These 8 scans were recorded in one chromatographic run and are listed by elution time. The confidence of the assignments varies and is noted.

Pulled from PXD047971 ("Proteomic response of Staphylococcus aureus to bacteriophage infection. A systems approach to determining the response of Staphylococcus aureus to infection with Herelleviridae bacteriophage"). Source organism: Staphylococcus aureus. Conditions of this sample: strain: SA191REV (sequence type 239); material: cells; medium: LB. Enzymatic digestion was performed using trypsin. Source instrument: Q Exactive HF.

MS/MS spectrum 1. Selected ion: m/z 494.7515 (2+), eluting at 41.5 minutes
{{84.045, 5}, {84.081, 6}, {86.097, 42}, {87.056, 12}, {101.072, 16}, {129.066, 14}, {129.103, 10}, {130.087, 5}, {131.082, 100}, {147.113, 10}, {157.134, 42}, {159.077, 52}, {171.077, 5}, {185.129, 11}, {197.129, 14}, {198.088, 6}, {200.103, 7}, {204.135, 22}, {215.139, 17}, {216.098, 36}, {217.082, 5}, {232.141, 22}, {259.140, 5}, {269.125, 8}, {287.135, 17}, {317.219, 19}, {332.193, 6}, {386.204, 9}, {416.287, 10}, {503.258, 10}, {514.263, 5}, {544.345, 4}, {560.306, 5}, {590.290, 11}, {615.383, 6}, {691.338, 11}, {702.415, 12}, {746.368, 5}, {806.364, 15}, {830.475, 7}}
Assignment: EIADEVNAK
Certainty: 90%
PTMs: none
Assigned peaks: 147.113: y1 | 332.193: y3 | 560.306: y5 | 746.368: y7 | 129.103: y1-H2O | 130.087: y1-NH3 | 215.139: a2 | 84.045: immonium E-H2O | 84.081: immonium K-NH3 | 86.097: immonium L/I | 87.056: immonium N
Probably mixed in: SAGASAQVLGK, charge 2, m/z 494.78; its peaks: 159.077: b2 | 204.135: y2 | 216.098: b3 | 287.135: b4 | 317.219: y3 | 416.287: y4 | 544.345: y5 | 615.383: y6 | 702.415: y7 | 830.475: y9

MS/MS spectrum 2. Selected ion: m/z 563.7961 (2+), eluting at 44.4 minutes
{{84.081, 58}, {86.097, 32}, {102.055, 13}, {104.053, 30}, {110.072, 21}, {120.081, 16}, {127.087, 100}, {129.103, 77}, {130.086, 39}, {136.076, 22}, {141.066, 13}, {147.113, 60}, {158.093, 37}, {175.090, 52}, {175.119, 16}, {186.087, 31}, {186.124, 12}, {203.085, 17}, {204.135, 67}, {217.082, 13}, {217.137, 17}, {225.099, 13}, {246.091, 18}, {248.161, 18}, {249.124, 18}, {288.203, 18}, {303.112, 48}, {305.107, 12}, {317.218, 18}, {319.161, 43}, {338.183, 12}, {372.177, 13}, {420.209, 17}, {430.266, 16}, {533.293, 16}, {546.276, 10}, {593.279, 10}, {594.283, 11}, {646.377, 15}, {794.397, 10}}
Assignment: NAASHLLSEGK
Certainty: 99%
PTMs: none
Assigned peaks: 147.113: y1 | 204.135: y2 | 420.209: y4 | 533.293: y5 | 646.377: y6 | 186.087: b2 | 129.103: y1-H2O | 130.086: y1-NH3 | 186.124: y2-H2O | 158.093: a2 | 338.183: internal SHL | 84.081: immonium K-NH3 | 86.097: immonium L/I | 102.055: immonium E | 110.072: immonium H

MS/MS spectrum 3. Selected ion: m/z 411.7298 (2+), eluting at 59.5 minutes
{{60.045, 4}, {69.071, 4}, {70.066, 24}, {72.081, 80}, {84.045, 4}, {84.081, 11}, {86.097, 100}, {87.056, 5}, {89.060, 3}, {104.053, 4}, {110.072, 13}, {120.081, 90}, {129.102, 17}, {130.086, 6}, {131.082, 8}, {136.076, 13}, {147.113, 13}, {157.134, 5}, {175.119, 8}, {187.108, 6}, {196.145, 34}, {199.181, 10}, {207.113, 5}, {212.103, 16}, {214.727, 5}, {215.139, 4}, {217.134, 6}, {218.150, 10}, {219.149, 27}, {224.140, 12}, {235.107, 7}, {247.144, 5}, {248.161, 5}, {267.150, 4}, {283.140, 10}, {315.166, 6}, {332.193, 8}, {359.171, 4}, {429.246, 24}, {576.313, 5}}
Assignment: VFFPNAK
Certainty: 99%
PTMs: none
Assigned peaks: 147.113: y1 | 218.150: y2 | 332.193: y3 | 429.246: y4 | 576.313: y5 | 247.144: b2 | 129.102: y1-H2O | 130.086: y1-NH3 | 315.166: y3-NH3 | 219.149: a2 | 212.103: internal PN | 283.140: internal PNA | 359.171: internal FPN | 70.066: immonium P | 72.081: immonium V | 84.081: immonium K-NH3 | 87.056: immonium N | 120.081: immonium F

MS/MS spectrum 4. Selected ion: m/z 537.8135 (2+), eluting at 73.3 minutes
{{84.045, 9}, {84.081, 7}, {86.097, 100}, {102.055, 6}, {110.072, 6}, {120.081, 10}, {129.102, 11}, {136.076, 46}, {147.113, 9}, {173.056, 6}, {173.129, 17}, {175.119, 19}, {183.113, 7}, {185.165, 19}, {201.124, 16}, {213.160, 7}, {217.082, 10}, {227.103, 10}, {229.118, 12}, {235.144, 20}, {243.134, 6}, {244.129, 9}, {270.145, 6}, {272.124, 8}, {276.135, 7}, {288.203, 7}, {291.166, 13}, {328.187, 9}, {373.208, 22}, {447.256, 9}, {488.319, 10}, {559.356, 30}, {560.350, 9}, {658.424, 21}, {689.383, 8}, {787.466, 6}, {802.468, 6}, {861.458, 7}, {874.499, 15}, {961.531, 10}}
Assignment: LSSEVASILR
Certainty: 99%
PTMs: none
Assigned peaks: 175.119: y1 | 288.203: y2 | 488.319: y4 | 559.356: y5 | 658.424: y6 | 787.466: y7 | 874.499: y8 | 961.531: y9 | 201.124: b2 | 183.113: b2-H2O | 270.145: b3-H2O | 173.129: a2 | 217.082: internal SE | 229.118: internal EV | 84.045: immonium E-H2O | 86.097: immonium L/I | 102.055: immonium E

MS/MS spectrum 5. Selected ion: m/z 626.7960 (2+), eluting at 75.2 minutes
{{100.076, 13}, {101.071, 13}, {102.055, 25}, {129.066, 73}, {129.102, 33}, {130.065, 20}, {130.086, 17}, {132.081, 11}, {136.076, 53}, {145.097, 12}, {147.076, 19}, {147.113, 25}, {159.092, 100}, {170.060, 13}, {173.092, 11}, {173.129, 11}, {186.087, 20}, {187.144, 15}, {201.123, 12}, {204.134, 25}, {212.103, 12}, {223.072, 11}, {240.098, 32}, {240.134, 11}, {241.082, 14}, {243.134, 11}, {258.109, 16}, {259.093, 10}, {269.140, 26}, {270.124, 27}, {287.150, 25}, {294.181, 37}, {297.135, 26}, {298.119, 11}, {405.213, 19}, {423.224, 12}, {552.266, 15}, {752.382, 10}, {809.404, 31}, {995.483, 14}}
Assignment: EQWGSLEEFK
Certainty: 99%
PTMs: none
Assigned peaks: 147.113: y1 | 294.181: y2 | 423.224: y3 | 552.266: y4 | 752.382: y6 | 809.404: y7 | 995.483: y8 | 258.109: b2 | 129.102: y1-H2O | 130.086: y1-NH3 | 405.213: y3-H2O | 240.098: b2-H2O | 241.082: b2-NH3 | 102.055: a1 | 173.129: internal SL-CO | 201.123: internal SL | 243.134: internal LE | 259.093: internal EE | 101.071: immonium Q | 159.092: immonium W

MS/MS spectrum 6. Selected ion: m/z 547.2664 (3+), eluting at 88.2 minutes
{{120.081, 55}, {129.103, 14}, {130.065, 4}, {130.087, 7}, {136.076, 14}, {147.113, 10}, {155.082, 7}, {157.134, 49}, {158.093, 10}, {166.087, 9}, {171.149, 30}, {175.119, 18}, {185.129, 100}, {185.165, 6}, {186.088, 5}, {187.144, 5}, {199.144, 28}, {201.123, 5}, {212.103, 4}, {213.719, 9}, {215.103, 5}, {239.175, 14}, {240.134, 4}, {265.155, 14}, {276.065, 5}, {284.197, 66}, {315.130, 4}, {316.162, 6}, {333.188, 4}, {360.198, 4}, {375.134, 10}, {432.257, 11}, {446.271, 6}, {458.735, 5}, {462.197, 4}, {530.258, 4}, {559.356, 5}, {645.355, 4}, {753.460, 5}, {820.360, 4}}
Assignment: VC(+57.02)DVATMAFENAIAK
Certainty: 60%
Assigned peaks: 147.113: y1 | 645.355: y6 | 375.134: b3 | 129.103: y1-H2O | 130.087: y1-NH3 | 201.123: y2-NH3 | 120.081: immonium F

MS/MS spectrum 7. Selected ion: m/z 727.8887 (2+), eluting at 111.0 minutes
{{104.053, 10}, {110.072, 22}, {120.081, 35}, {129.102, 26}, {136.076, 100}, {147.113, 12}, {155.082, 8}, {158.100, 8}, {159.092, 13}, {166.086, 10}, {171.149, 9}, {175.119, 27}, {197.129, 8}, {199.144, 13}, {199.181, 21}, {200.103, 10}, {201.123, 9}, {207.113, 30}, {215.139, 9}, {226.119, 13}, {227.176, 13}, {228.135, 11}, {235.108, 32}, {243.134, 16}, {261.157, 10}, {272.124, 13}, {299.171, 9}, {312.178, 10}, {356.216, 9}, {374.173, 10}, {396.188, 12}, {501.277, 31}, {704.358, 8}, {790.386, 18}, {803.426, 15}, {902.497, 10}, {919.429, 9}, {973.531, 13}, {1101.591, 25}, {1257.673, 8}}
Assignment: YAATWFVELLNK
Certainty: 90%
PTMs: none
Assigned peaks: 147.113: y1 | 261.157: y2 | 235.108: b2 | 129.102: y1-H2O | 207.113: a2 | 356.216: internal ELL | 120.081: immonium F | 136.076: immonium Y | 159.092: immonium W

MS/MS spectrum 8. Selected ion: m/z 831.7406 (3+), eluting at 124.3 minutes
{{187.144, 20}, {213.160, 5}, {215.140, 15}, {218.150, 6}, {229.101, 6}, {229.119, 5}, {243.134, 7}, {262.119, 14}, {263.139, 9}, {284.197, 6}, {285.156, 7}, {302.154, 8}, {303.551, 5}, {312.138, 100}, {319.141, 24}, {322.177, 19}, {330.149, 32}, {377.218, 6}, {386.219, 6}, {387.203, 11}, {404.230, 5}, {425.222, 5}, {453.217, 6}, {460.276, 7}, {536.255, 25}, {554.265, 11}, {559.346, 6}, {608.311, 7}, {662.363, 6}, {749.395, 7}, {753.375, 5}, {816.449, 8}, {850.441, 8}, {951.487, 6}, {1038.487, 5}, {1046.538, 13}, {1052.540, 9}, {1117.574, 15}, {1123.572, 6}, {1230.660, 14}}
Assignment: GGNYVTFGEFGLQATTTSWITSR
Certainty: 90%
PTMs: none
Assigned peaks: 662.363: y5 | 749.395: y6 | 850.441: y7 | 951.487: y8 | 1052.540: y9 | 1123.572: y10
Probably mixed in: FNGILATEGAEVLEAK, charge 2, m/z 831.44; its peaks: 218.150: y2 | 262.119: b2 | 319.141: b3 | 460.276: y4 | 559.346: y5 | 816.449: y8 | 1046.538: y10 | 1117.574: y11 | 1230.660: y12